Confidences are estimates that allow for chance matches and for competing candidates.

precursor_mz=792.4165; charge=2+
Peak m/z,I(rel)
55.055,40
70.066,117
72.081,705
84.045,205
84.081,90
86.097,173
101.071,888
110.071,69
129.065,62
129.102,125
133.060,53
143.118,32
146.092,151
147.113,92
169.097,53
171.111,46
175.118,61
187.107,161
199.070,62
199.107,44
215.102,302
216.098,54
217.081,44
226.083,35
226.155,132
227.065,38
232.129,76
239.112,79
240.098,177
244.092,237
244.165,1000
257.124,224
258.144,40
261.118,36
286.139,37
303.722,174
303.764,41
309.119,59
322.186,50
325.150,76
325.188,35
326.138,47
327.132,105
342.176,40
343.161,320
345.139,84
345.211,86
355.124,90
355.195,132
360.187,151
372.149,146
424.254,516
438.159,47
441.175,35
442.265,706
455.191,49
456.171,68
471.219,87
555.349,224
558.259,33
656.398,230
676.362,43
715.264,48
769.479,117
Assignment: VDQQSEQLTLPTPK - 99%
Modified residues: none | Monoisotopic mass: 1582.8203 Da | Precursor mass error: -1.1 ppm | Matched intensity: 78% | Bonds covered: 10 of 13 | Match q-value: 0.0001 | Observed mass: 1582.818 Da | Order not fixed by the main ion series: V1-D2, S5-Q7
Labelled peaks:
y1: 147.113
y2: 244.165
y3: 345.211
y4: 442.265
y5: 555.349
y6: 656.398
y7: 769.479
b2: 215.102
b3: 343.161
b4: 471.219
y1-H2O: 129.102
y2-H2O: 226.155
y4-H2O: 424.254
y12-H2O^2: 676.362
b3-H2O: 325.150
b3-NH3: 326.138
a2: 187.107
int PT-CO: 171.111
int SE-H2O: 199.070
int PT: 199.107
int QS: 216.098
int SE: 217.081
int DQ: 244.092
int QQ: 257.124
int QSE-H2O: 327.132
int QSE: 345.139
int DQQ: 372.149
immonium P: 70.066
immonium V: 72.081
immonium E-H2O: 84.045
immonium K-NH3: 84.081
immonium L/I: 86.097
immonium Q: 101.071

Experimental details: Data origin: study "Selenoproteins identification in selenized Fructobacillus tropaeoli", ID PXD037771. The sample is from Fructobacillus tropaeoli. The sample: strain: CRL 2034; material: cell-free extract; medium: MRSf; time: 24 h growth; extract: size-exclusion chromatography selenium peak fraction, trypsin digest. The peptides result from digestion with trypsin. Mass spectrometer Q Exactive HF, fragmentation HCD.